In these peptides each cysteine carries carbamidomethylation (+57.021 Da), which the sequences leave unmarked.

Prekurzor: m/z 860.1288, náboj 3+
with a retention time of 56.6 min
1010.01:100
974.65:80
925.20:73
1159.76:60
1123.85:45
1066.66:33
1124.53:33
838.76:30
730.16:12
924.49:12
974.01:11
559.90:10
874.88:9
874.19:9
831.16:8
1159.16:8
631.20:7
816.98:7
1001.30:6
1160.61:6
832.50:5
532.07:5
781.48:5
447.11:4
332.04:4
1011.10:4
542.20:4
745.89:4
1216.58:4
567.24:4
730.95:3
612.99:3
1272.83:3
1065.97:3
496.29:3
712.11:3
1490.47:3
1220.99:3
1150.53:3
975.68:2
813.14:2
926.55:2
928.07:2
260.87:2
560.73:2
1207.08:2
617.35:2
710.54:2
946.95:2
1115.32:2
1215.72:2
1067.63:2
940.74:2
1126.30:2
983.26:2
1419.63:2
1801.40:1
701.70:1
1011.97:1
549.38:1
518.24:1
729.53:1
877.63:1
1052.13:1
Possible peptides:
* M[+15.9949]LADLAVTDAAAFTAVAEQ[+0.9840]AKAALAK	90%
PTMs: oxidation on M1 and deamidation on Q19; Mass error: +11.1 ppm; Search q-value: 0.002; From protein: Large ribosomal subunit protein bL20 (rplT, A0A2T5IQY7); Location: 94-119; Species: Trichococcus patagoniensis; Neutral mass: 2577.365 Da
Matched peaks: 1010.01 = y21^2, 974.65 = y20^2, 925.20 = y19^2, 1159.76 = y24^2, 1123.85 = y23^2, 1066.66 = y22^2, 1124.53 = b23^2, 730.16 = b7, 559.90 = b5, 874.88 = y18^2, 831.16 = b8, 631.20 = b6, 816.98 = y17^2, 1001.30 = y10, 532.07 = a5, 781.48 = y16^2, 447.11 = b4, 332.04 = b3, 542.20 = b5-H2O, 745.89 = y15^2, 612.99 = b6-H2O, 712.11 = b7-H2O, 1490.47 = y15, 1150.53 = y24-H2O^2, 813.14 = b8-H2O, 260.87 = b2, 560.73 = b5 M+1, 1207.08 = y25-H2O^2, 1419.63 = y14

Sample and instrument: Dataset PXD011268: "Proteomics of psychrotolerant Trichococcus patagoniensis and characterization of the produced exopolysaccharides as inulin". Source species: Trichococcus patagoniensis. Conditions of this sample: strain: DSM 18806T; material: cells; treatment: growth at 0 °C; extract: French press lysate, in-gel tryptic digest; fraction: gel slice d. The peptides result from digestion with trypsin. MS/MS on LTQ Orbitrap, fragmentation by CID. The fragment scans are low resolution (about ±0.5 m/z).